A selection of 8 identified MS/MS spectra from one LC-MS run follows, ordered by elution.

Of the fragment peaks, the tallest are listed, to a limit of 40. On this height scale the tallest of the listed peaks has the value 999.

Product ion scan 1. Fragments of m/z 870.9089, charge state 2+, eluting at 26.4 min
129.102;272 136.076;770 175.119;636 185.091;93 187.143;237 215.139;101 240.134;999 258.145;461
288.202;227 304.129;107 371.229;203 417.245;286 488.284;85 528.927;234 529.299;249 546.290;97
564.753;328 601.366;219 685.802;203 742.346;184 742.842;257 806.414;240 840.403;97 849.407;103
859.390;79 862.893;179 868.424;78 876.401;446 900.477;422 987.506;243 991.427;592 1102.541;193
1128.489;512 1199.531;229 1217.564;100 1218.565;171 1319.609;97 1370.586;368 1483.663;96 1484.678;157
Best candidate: [Carbamyl]-TILGNAHDNSEELER
Reliability: secure
Elemental formula: C70H113N23O29
Observed mass: 1739.803 Da
Peak annotations:
129.102;272(n/a) 136.076;770(n/a) 175.119;636(y1) 185.091;93(n/a) 187.143;237(n/a) 215.139;101(n/a) 240.134;999(b2-H2O) 258.145;461(b2)
288.202;227(n/a) 304.129;107(n/a) 371.229;203(b3) 417.245;286(y3) 488.284;85(n/a) 528.927;234(n/a) 529.299;249(n/a) 546.290;97(y4)
564.753;328(y9^2+) 601.366;219(n/a) 685.802;203(y12^2+) 742.346;184(y13^2+) 742.842;257(y13^2+ iso1) 806.414;240(n/a) 840.403;97(n/a) 849.407;103(n/a)
859.390;79(y7-NH3) 862.893;179(n/a) 868.424;78(n/a) 876.401;446(y7) 900.477;422(n/a) 987.506;243(n/a) 991.427;592(y8) 1102.541;193(n/a)
1128.489;512(y9) 1199.531;229(y10) 1217.564;100(n/a) 1218.565;171(n/a) 1319.609;97(n/a) 1370.586;368(y12) 1483.663;96(y13) 1484.678;157(y13 iso1)

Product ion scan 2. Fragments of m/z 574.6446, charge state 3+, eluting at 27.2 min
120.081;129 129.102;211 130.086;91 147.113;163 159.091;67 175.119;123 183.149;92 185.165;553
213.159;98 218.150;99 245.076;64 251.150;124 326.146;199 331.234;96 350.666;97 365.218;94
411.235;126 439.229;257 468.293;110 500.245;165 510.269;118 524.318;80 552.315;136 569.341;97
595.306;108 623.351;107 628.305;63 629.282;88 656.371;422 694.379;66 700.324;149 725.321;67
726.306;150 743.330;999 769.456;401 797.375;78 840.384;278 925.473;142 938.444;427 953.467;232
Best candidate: [Carbamyl]-AELRDDPIISTHLAK
Reliability: secure
Elemental formula: C74H124N22O25
Observed mass: 1720.912 Da
Peak annotations:
120.081;129(n/a) 129.102;211(y1-H2O) 130.086;91(y1-NH3) 147.113;163(y1) 159.091;67(n/a) 175.119;123(n/a) 183.149;92(n/a) 185.165;553(n/a)
213.159;98(n/a) 218.150;99(y2) 245.076;64(n/a) 251.150;124(internal-HL) 326.146;199(internal-STH) 331.234;96(y3) 350.666;97(n/a) 365.218;94(n/a)
411.235;126(n/a) 439.229;257(internal-ISTH) 468.293;110(y4) 500.245;165(internal-LRDD) 510.269;118(n/a) 524.318;80(n/a) 552.315;136(y5-NH3) 569.341;97(y5)
595.306;108(n/a) 623.351;107(n/a) 628.305;63(b5) 629.282;88(n/a) 656.371;422(y6) 694.379;66(n/a) 700.324;149(n/a) 725.321;67(b6-H2O)
726.306;150(b6-NH3) 743.330;999(b6) 769.456;401(y7) 797.375;78(n/a) 840.384;278(b7) 925.473;142(a8) 938.444;427(n/a) 953.467;232(b8)

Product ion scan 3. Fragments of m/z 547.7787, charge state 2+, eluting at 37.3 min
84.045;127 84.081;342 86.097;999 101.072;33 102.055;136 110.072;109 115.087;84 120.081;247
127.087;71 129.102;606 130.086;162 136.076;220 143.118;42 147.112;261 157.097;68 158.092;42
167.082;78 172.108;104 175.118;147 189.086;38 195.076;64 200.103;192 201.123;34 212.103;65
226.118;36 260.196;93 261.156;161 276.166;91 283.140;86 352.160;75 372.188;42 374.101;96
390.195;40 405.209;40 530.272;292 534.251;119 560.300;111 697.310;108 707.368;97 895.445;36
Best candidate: [Carbamyl]-GVTSFGLENK
Reliability: secure
Elemental formula: C47H75N13O17
Observed mass: 1093.543 Da
Peak annotations:
84.045;127(Imm-E-H2O) 84.081;342(Imm-K-NH3) 86.097;999(Imm-L/I) 101.072;33(n/a) 102.055;136(Imm-E) 110.072;109(n/a) 115.087;84(n/a) 120.081;247(Imm-F)
127.087;71(n/a) 129.102;606(y1-H2O) 130.086;162(y1-NH3) 136.076;220(n/a) 143.118;42(n/a) 147.112;261(y1) 157.097;68(n/a) 158.092;42(n/a)
167.082;78(n/a) 172.108;104(a2) 175.118;147(n/a) 189.086;38(internal-TS) 195.076;64(n/a) 200.103;192(b2) 201.123;34(internal-VT) 212.103;65(n/a)
226.118;36(n/a) 260.196;93(n/a) 261.156;161(y2) 276.166;91(n/a) 283.140;86(b3-H2O) 352.160;75(n/a) 372.188;42(y3-H2O) 374.101;96(n/a)
390.195;40(y3) 405.209;40(internal-SFGL) 530.272;292(n/a) 534.251;119(n/a) 560.300;111(y5) 697.310;108(n/a) 707.368;97(y6) 895.445;36(y8)

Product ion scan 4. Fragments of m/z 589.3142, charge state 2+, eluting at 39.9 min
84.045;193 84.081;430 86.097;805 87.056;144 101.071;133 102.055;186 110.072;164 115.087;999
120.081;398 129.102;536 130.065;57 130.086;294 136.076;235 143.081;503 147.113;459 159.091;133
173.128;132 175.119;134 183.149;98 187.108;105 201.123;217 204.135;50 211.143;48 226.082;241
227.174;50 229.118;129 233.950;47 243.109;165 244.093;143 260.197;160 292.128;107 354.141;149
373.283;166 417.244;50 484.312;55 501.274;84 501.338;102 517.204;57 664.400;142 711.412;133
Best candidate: [Carbamyl]-VENQYQLLK
Reliability: secure
Elemental formula: C52H84N14O17
Observed mass: 1176.614 Da
Peak annotations:
84.045;193(Imm-E-H2O) 84.081;430(Imm-K-NH3) 86.097;805(Imm-L/I) 87.056;144(Imm-N) 101.071;133(Imm-Q) 102.055;186(Imm-E) 110.072;164(n/a) 115.087;999(a1)
120.081;398(n/a) 129.102;536(y1-H2O) 130.065;57(n/a) 130.086;294(y1-NH3) 136.076;235(Imm-Y) 143.081;503(b1) 147.113;459(y1) 159.091;133(n/a)
173.128;132(n/a) 175.119;134(n/a) 183.149;98(n/a) 187.108;105(n/a) 201.123;217(n/a) 204.135;50(n/a) 211.143;48(n/a) 226.082;241(internal-EN-H2O)
227.174;50(internal-LL) 229.118;129(n/a) 233.950;47(n/a) 243.109;165(internal-NQ) 244.093;143(internal-EN) 260.197;160(y2) 292.128;107(internal-QY) 354.141;149(n/a)
373.283;166(y3) 417.244;50(n/a) 484.312;55(y4-NH3) 501.274;84(n/a) 501.338;102(y4) 517.204;57(n/a) 664.400;142(y5) 711.412;133(n/a)

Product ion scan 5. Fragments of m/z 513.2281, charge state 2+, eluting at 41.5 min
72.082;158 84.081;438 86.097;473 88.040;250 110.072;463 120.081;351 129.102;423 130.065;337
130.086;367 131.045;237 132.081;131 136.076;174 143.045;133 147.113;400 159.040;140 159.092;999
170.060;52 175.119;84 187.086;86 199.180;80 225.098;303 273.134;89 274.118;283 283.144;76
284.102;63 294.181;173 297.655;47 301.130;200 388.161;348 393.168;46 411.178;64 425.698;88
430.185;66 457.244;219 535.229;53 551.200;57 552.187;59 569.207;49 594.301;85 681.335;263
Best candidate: [Carbamyl]-DWSHYFK
Reliability: secure
Elemental formula: C49H60N12O13
Observed mass: 1024.442 Da
Peak annotations:
72.082;158(n/a) 84.081;438(Imm-K-NH3) 86.097;473(n/a) 88.040;250(Imm-D) 110.072;463(Imm-H) 120.081;351(Imm-F) 129.102;423(y1-H2O) 130.065;337(n/a)
130.086;367(y1-NH3) 131.045;237(a1) 132.081;131(n/a) 136.076;174(Imm-Y) 143.045;133(n/a) 147.113;400(y1) 159.040;140(b1) 159.092;999(Imm-W)
170.060;52(n/a) 175.119;84(n/a) 187.086;86(n/a) 199.180;80(n/a) 225.098;303(internal-SH) 273.134;89(internal-HY-CO) 274.118;283(internal-WS) 283.144;76(n/a)
284.102;63(n/a) 294.181;173(y2) 297.655;47(y4^2+) 301.130;200(internal-HY) 388.161;348(internal-SHY) 393.168;46(internal-WSH-H2O) 411.178;64(internal-WSH) 425.698;88(y6-NH3^2+)
430.185;66(n/a) 457.244;219(y3) 535.229;53(internal-SHYF) 551.200;57(b4-H2O) 552.187;59(n/a) 569.207;49(b4) 594.301;85(y4) 681.335;263(y5)

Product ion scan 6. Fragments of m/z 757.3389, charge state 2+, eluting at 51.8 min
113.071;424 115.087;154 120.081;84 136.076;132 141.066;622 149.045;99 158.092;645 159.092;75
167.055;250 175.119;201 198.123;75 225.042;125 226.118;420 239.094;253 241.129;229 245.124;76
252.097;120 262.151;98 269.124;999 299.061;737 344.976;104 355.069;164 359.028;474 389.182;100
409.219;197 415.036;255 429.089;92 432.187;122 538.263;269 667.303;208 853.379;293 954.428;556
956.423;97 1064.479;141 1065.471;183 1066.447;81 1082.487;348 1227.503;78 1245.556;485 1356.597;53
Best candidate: [Carbamyl]-PQYQTWEEFSR
Reliability: secure
Elemental formula: C68H92N18O22
Observed mass: 1512.663 Da
Peak annotations:
113.071;424(a1) 115.087;154(n/a) 120.081;84(Imm-F) 136.076;132(Imm-Y) 141.066;622(b1) 149.045;99(n/a) 158.092;645(y1-NH3) 159.092;75(Imm-W)
167.055;250(n/a) 175.119;201(y1) 198.123;75(n/a) 225.042;125(n/a) 226.118;420(n/a) 239.094;253(n/a) 241.129;229(a2) 245.124;76(y2-NH3)
252.097;120(b2-NH3) 262.151;98(y2) 269.124;999(b2) 299.061;737(n/a) 344.976;104(n/a) 355.069;164(n/a) 359.028;474(n/a) 389.182;100(n/a)
409.219;197(y3) 415.036;255(n/a) 429.089;92(n/a) 432.187;122(b3) 538.263;269(y4) 667.303;208(y5) 853.379;293(y6) 954.428;556(y7)
956.423;97(n/a) 1064.479;141(y8-H2O) 1065.471;183(y8-NH3) 1066.447;81(n/a) 1082.487;348(y8) 1227.503;78(n/a) 1245.556;485(y9) 1356.597;53(n/a)

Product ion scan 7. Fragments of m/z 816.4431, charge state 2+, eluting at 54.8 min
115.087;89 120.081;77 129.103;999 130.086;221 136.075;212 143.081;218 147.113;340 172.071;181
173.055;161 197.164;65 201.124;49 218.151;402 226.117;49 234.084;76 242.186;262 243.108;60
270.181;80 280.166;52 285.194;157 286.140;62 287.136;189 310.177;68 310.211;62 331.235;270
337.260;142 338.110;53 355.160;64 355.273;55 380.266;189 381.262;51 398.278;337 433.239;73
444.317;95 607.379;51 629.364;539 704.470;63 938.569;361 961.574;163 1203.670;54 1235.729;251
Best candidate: [Carbamyl]-VTGQNQEQFLLLAK
Reliability: secure
Elemental formula: C72H118N20O23
Observed mass: 1630.872 Da
Peak annotations:
115.087;89(a1) 120.081;77(Imm-F) 129.103;999(y1-H2O) 130.086;221(y1-NH3) 136.075;212(n/a) 143.081;218(b1) 147.113;340(y1) 172.071;181(n/a)
173.055;161(n/a) 197.164;65(n/a) 201.124;49(y2-NH3) 218.151;402(y2) 226.117;49(b2-H2O) 234.084;76(n/a) 242.186;262(n/a) 243.108;60(n/a)
270.181;80(n/a) 280.166;52(n/a) 285.194;157(n/a) 286.140;62(n/a) 287.136;189(internal-TGQ) 310.177;68(n/a) 310.211;62(n/a) 331.235;270(y3)
337.260;142(n/a) 338.110;53(n/a) 355.160;64(n/a) 355.273;55(n/a) 380.266;189(n/a) 381.262;51(n/a) 398.278;337(n/a) 433.239;73(n/a)
444.317;95(y4) 607.379;51(n/a) 629.364;539(n/a) 704.470;63(y6) 938.569;361(n/a) 961.574;163(y8) 1203.670;54(y10) 1235.729;251(n/a)

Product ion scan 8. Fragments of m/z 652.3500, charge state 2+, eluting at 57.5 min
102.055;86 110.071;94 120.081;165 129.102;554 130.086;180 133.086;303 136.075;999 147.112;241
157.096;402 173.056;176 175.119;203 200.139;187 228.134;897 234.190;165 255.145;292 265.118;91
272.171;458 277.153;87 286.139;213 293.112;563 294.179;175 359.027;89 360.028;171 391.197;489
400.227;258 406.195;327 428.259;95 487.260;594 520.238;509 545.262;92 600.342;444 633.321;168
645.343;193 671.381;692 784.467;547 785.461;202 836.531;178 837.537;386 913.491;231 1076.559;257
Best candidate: [Carbamyl]-AIYELAISQPR
Reliability: probable
Elemental formula: C58H94N16O18
Observed mass: 1302.685 Da
Peak annotations:
102.055;86(Imm-E) 110.071;94(n/a) 120.081;165(n/a) 129.102;554(n/a) 130.086;180(n/a) 133.086;303(n/a) 136.075;999(Imm-Y) 147.112;241(n/a)
157.096;402(n/a) 173.056;176(n/a) 175.119;203(y1) 200.139;187(a2) 228.134;897(b2) 234.190;165(n/a) 255.145;292(y2-NH3) 265.118;91(internal-YE-CO)
272.171;458(y2) 277.153;87(internal-IY) 286.139;213(n/a) 293.112;563(internal-YE) 294.179;175(n/a) 359.027;89(n/a) 360.028;171(n/a) 391.197;489(b3)
400.227;258(y3) 406.195;327(internal-IYE) 428.259;95(n/a) 487.260;594(y4) 520.238;509(b4) 545.262;92(n/a) 600.342;444(y5) 633.321;168(b5)
645.343;193(n/a) 671.381;692(y6) 784.467;547(y7) 785.461;202(n/a) 836.531;178(n/a) 837.537;386(n/a) 913.491;231(n/a) 1076.559;257(y9)

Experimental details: Sample from Homo sapiens. Conditions of this sample: material: lung tissue; clinical group: lung squamous cell carcinoma tumor; method: label-free LC-MS/MS, Q Exactive, basic reversed-phase fractionation; fraction: bRPLC fraction 11. Proteins were digested with trypsin. Which fragmentation method? HCD.